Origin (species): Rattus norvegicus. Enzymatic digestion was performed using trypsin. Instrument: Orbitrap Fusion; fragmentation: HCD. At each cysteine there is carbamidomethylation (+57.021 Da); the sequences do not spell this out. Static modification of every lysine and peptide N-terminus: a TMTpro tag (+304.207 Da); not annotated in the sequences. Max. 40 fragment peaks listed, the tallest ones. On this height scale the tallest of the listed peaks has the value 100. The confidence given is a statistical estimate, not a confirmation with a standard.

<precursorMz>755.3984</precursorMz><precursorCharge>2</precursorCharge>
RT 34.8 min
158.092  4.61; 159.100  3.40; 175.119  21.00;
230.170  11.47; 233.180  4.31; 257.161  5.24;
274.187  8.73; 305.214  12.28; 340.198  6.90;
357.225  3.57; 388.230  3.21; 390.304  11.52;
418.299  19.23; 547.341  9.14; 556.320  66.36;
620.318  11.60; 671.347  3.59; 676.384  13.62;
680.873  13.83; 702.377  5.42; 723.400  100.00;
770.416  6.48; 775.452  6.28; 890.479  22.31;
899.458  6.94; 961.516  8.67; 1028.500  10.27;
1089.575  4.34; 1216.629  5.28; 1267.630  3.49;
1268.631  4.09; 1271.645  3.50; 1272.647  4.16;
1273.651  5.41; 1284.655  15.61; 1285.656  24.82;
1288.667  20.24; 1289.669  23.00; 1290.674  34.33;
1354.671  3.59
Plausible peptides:
  IEEVDAQM(+15.99)VR, near certain, 99%
Modified residues: oxidation on M8
Monoisotopic mass: 1508.7829 Da
Error: -0.5 ppm
Explained intensity: 64%
Backbone bonds with an ion: 9 of 9
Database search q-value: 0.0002
Protein: Cytochrome b-c1 complex subunit 1, mitochondrial (Uqcrc1, Q68FY0)
Position in protein: 433-442
Species: Rattus norvegicus
Order not fixed by the main ion series: none
Annotation:
| m/z | ion |
|---|---|
| 158.092 | y1-NH3+ |
| 175.119 | y1+ |
| 257.161 | y2-NH3+ |
| 274.187 | y2+ |
| 305.214 | tag ion |
| 357.225 | y3-CH4SO+ |
| 390.304 | a1+ |
| 418.299 | b1+ |
| 547.341 | b2+ |
| 556.320 | y5-CH4SO+ |
| 620.318 | y5+ |
| 671.347 | y6-CH4SO+ |
| 676.384 | b3+ |
| 723.400 | precursor-CH4SO++ |
| 770.416 | y7-CH4SO+ |
| 775.452 | b4+ |
| 890.479 | b5+ |
| 899.458 | y8-CH4SO+ |
| 961.516 | b6+ |
| 1028.500 | y9-CH4SO+ |
| 1089.575 | b7+ |